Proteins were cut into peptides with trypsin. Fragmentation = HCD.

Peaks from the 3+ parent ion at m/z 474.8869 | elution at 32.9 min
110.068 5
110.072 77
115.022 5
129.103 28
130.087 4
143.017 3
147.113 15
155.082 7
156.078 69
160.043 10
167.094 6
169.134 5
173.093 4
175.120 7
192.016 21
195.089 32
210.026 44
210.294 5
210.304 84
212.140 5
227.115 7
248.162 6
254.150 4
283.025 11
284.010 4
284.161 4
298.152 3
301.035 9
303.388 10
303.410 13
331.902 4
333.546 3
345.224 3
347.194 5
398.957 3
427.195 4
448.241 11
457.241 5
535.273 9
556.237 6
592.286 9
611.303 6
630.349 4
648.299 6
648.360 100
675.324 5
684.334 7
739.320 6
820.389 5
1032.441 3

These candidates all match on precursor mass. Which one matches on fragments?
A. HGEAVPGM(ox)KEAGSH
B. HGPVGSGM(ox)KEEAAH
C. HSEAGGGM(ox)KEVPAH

Chosen: B (HGPVGSGM(ox)KEEAAH). Matched b and y ions stand at 3 for A, 10 for B and 2 for C.

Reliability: 99%
Assignments: 110.072 is imm. H, 156.078 is y1, 195.089 is b2, 592.286 is b7, 684.334 is y6, 227.115 is y2, 739.320 is b8, 556.237 is y5, 167.094 is a2, 675.324 is b8-CH4SO, 254.150 is internal GPV, 427.195 is y4, 1032.441 is y10, 298.152 is y3